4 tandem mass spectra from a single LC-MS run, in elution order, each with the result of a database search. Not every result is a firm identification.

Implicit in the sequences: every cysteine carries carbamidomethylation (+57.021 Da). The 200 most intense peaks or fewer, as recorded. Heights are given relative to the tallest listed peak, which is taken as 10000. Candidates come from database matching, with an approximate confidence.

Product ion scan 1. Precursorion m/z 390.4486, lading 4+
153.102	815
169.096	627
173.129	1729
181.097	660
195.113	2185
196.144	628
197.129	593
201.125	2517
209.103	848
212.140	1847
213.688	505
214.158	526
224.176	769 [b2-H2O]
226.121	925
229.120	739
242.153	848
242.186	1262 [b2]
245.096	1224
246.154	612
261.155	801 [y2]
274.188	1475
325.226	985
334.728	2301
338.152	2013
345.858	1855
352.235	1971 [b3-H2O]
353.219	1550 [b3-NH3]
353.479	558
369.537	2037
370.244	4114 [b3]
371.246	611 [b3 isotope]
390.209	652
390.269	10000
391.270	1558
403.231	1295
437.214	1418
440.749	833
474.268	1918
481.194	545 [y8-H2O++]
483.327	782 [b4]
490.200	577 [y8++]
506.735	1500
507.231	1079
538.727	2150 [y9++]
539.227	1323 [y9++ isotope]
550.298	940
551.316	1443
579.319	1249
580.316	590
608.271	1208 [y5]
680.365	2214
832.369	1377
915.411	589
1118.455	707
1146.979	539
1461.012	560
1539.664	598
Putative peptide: KLQLPM[Oxidation]SHSEMNK
Confidence: 95%
Other candidates: KLQLPMSHSEM[Oxidation]NK 5%
The peaks do not settle the modification site.
Molecular formula: C65H111N19O21S2 | Mass error: +0.6 ppm | Protein match: Secretory-abundant heat soluble protein 2 (SAHS2, J7MAN2)

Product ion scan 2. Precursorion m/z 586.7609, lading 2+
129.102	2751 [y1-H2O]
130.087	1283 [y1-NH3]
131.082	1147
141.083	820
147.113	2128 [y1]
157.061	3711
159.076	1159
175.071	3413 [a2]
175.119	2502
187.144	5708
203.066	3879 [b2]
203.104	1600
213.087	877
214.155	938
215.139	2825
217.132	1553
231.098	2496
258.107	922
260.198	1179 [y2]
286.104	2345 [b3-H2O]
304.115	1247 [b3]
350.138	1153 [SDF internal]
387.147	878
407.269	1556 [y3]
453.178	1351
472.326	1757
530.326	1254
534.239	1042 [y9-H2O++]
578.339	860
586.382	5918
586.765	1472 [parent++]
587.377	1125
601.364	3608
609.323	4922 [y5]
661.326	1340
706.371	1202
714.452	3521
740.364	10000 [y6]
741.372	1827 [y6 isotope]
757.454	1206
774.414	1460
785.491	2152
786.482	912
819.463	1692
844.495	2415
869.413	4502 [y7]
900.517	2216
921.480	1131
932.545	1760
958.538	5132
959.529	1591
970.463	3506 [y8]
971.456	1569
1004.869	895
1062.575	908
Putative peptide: SDTEMSDFLK
Confidence: 99%
Molecular formula: C49H77N11O20S | Mass error: +0.5 ppm | Protein match: Complement component 1 Q subcomponent-binding protein, mitochondrial (RvY_12010-1, A0A1D1VMB3)

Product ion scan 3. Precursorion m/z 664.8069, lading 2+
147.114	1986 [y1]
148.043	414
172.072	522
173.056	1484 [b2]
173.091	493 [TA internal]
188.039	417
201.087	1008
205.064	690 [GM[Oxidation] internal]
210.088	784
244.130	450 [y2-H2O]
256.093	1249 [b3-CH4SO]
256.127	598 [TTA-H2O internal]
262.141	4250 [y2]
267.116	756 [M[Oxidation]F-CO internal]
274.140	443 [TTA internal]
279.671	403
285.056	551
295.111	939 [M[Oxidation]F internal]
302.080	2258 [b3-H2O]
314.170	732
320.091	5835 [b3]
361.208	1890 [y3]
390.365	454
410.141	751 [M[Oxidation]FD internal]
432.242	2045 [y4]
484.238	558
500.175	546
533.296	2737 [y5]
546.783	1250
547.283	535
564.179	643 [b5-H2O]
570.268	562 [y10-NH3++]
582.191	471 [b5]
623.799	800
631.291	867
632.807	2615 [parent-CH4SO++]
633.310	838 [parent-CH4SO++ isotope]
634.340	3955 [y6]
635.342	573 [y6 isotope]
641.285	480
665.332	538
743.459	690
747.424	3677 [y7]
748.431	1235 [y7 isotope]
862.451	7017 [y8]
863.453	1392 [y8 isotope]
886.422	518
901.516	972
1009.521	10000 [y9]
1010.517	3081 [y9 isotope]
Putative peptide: DGM[Oxidation]FDLTTAVDK
Confidence: 99%
Molecular formula: C56H89N13O22S | Mass error: +2.0 ppm | Protein match: PITH domain-containing protein (RvY_06178-1, A0A1D1V7C1)

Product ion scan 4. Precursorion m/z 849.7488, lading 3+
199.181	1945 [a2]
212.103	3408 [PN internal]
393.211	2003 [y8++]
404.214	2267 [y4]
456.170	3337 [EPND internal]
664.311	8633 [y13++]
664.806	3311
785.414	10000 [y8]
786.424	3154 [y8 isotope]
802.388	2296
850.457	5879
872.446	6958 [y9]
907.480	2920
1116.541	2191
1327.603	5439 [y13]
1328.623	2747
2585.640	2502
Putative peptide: ILLSVM[Oxidation]SM[Oxidation]LAEPNDESPANVDAAK
Confidence: 60%

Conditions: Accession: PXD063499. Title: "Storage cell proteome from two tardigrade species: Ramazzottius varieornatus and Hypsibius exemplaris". The study's record names Ramazzottius varieornatus and Hypsibius exemplaris. Two tardigrade species with different desiccation tolerance were compared by proteomics of their isolated storage cells, aiming to identify protein differences that could explain the tolerance disparity. Storage cells were isolated from starved adult animals of each species. The sample: material: storage cells; treatment: starved 48 h. The peptides result from digestion with trypsin. Run on Orbitrap Exploris 480, fragmented with HCD.